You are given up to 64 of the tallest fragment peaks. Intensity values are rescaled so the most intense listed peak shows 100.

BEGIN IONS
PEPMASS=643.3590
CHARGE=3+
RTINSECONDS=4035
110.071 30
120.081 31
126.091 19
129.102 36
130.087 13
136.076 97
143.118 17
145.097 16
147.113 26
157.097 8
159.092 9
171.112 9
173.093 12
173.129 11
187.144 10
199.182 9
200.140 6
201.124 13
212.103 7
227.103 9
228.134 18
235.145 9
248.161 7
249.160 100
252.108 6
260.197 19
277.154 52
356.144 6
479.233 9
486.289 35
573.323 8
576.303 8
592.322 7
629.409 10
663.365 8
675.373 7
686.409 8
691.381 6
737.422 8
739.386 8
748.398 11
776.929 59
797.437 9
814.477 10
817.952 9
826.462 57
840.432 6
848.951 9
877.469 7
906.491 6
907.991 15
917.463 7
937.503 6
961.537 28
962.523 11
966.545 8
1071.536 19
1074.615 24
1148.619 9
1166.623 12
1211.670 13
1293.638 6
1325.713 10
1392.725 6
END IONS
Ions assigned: 147.113 is y(1) +K | 260.197 is y(2) +L | 486.289 is y(4) +PE | 573.323 is y(5) +S | 686.409 is y(6) +L | 814.477 is y(7) +Q | 961.537 is y(8) +F | 1074.615 is y(9) +L | 1211.670 is y(10) +H | 1325.713 is y(11) +N | 663.365 is y(11)^2 | 776.929 is y(14)^2 +GAV | 826.462 is y(15)^2 +V | 907.991 is y(16)^2 +Y | 277.154 is b(2) +LY | 129.102 is y(1)-H2O | 130.087 is y(1)-NH3 | 797.437 is y(7)-NH3 | 817.952 is y(15)-NH3^2 | 249.160 is a(2) | 143.118 is internal AV-CO | 157.097 is internal VG | 171.112 is internal AV | 173.129 is internal LS-CO | 201.124 is internal LS | 227.103 is internal PE | 228.134 is internal VGA | 252.108 is internal NH | 110.071 is imm(H) | 120.081 is imm(F) | 136.076 is imm(Y)
First choice: LYVGAVNHLFQLSPELK - 0.99
Modified residues: none; Elemental formula: C91H142N22O24; Share of listed intensity explained: 73%; Backbone bonds with an ion: 13 of 16; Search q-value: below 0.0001; Protein: Plexin-B3 (Plxnb3, Q9QY40); Location: 56-72; Taxon: Mus musculus; Neutral mass: 1927.055 Da; Order not fixed by the main ion series: G4-V6, P14-E15

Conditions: Organisms in this study: Homo sapiens and Mus musculus. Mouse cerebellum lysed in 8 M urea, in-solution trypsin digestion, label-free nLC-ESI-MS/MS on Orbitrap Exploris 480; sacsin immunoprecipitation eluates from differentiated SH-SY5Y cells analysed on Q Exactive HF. The proteins were cleaved with trypsin. The data were collected using HCD fragmentation.